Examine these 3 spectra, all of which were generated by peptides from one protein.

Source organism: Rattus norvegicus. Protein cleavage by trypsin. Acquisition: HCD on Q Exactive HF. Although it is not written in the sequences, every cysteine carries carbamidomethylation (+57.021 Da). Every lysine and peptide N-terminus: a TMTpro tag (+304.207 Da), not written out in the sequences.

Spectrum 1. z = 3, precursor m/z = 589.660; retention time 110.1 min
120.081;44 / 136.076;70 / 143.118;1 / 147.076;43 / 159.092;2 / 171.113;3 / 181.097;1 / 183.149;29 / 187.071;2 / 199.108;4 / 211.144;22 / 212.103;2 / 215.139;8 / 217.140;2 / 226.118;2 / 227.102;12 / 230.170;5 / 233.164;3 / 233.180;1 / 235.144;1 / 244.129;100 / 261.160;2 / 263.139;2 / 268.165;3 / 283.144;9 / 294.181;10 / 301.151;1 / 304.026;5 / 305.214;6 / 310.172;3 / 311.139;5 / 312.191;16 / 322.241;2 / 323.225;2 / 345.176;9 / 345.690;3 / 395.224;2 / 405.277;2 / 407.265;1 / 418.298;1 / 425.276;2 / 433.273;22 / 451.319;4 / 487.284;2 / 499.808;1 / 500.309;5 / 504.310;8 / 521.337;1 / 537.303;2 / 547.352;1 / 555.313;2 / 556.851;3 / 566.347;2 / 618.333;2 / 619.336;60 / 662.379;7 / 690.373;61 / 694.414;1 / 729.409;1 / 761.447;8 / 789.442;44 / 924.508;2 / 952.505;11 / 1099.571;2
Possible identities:
* QADAVYFLPITPQ: 0.99
Peak labels: imm. F = 120.08, imm. Y = 136.08, internal-AV-CO = 143.12, y1 = 147.08, internal-AV = 171.11, internal-TP-H2O = 181.10, internal-LP-CO = 183.15, internal-AD = 187.07, internal-TP = 199.11, internal-LP = 211.14, internal-IT = 215.14, y2-H2O = 226.12, y2-NH3 = 227.10, internal-FL-CO = 233.16, internal-VY-CO = 235.14, y2 = 244.13, internal-FL = 261.16, internal-VY = 263.14, internal-YF-CO = 283.14, internal-PIT-H2O = 294.18, tag ion = 305.21, internal-YF = 311.14, internal-PIT = 312.19, y3 = 345.18, a1 = 405.28, internal-LPIT = 425.28, b1 = 433.27, b2-NH3 = 487.28, b2 = 504.31, y5-H2O = 537.30, y5 = 555.31, b3 = 619.34, a4 = 662.38, b4 = 690.37, a5 = 761.45, b5 = 789.44, a6 = 924.51, b6 = 952.51, b7 = 1099.57

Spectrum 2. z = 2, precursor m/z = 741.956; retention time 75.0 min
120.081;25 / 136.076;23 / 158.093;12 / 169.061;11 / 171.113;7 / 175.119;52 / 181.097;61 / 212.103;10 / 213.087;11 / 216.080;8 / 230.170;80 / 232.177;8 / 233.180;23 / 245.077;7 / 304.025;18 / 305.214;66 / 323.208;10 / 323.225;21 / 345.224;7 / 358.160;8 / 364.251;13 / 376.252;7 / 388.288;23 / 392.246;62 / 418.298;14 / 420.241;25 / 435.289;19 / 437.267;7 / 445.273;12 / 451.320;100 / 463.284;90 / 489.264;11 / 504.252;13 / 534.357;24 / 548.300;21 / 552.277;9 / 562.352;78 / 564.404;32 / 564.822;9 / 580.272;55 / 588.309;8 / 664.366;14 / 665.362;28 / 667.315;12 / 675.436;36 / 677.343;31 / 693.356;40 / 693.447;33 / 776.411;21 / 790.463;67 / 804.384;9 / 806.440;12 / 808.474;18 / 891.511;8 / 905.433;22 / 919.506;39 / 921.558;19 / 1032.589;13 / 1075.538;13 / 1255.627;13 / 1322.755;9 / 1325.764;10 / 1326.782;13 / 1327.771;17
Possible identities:
* SAVLDELK: 0.99
Peak labels: internal-AV = 171.11, internal-DE = 245.08, tag ion = 305.21, internal-LDE = 358.16, a1 = 364.25, b1 = 392.25, a2 = 435.29, b2-H2O = 445.27, y1 = 451.32, b2 = 463.28, a3 = 534.36, b3 = 562.35, y2 = 564.40, b4 = 675.44, y3 = 693.45, b5 = 790.46, y4 = 808.47, a6 = 891.51, b6 = 919.51, y5 = 921.56, b7 = 1032.59

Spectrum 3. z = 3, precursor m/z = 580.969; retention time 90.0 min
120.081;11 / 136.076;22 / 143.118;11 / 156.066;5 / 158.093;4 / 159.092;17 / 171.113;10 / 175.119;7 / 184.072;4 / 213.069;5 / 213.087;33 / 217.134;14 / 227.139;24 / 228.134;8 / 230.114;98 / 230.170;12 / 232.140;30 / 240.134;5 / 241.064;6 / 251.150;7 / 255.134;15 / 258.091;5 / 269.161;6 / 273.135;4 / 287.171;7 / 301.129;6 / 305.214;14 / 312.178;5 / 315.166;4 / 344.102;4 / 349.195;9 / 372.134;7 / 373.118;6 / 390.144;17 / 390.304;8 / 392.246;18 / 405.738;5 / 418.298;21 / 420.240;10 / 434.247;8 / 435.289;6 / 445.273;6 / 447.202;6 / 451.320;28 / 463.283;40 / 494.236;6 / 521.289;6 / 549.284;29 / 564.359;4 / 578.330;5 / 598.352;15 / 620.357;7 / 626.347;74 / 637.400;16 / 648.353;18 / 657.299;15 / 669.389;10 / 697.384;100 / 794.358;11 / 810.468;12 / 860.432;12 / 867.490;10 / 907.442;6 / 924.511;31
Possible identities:
* SAYALGGLGSGICPN: 0.99
Peak labels: imm. Y = 136.08, internal-LG-CO = 143.12, internal-LG = 171.11, y2-NH3 = 213.09, internal-LGG = 228.13, y2 = 230.11, internal-CP = 258.09, tag ion = 305.21, internal-GLGS = 315.17, y3-H2O = 372.13, y3-NH3 = 373.12, y3 = 390.14, b1 = 392.25, a2 = 435.29, b2-H2O = 445.27, b2 = 463.28, a3 = 598.35, b3 = 626.35, a4 = 669.39, b4 = 697.38, b5 = 810.47, b6 = 867.49, b7 = 924.51

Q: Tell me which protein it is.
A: Carbamoyl-phosphate synthase [ammonia], mitochondrial (Cps1, P07756).

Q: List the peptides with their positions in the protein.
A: QADAVYFLPITPQ (478-490), SAYALGGLGSGICPN (588-602), SAVLDELK (1093-1100).

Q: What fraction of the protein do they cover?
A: The coverage comes to 36 of 1500 residues, or 2%.